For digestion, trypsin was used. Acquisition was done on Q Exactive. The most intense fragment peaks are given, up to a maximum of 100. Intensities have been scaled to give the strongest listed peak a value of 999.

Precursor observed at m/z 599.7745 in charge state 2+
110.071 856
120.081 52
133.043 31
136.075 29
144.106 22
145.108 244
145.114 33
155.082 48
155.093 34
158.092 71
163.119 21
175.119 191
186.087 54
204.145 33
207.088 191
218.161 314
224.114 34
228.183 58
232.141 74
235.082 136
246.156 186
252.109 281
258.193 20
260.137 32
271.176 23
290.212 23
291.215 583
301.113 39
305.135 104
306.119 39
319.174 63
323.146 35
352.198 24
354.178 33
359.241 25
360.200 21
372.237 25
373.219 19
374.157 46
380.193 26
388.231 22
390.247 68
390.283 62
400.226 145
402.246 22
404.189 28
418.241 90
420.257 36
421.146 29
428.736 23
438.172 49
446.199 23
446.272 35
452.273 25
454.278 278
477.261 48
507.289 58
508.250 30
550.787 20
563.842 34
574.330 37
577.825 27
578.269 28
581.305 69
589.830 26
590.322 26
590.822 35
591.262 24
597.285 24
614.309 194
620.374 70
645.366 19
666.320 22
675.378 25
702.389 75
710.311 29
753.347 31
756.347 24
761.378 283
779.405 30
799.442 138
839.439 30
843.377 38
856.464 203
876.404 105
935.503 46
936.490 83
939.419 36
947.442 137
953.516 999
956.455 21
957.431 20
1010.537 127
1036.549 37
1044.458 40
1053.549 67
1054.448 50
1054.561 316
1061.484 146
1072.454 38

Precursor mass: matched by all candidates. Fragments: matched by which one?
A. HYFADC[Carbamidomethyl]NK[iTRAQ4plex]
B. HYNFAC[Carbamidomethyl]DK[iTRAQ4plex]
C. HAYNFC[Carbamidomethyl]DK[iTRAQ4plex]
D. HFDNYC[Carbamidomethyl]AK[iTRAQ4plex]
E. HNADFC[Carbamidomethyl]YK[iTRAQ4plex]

E, that is, HNADFC[Carbamidomethyl]YK[iTRAQ4plex]. Matched b and y ion counts: 2 for A, 2 for B, 2 for C, 2 for D and 10 for E.

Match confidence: secure
Annotation: Imm-H at 110.071; Imm-F at 120.081; Imm-C(cam) at 133.043; Imm-Y at 136.075; intact tag at 145.108; a2 at 224.114; b2-17 at 235.082; b2 at 252.109; y1 at 291.215; int. NAD at 301.113; b3-18 at 305.135; b3-17 at 306.119; b3 at 323.146; b4-17 at 421.146; b4 at 438.172; y2 at 454.278; precursor-17^2+ at 591.262; y3-17 at 597.285; y3 at 614.309; y4 at 761.378; y5 at 876.404; y6 at 947.442; y7-17 at 1044.458; y7 at 1061.484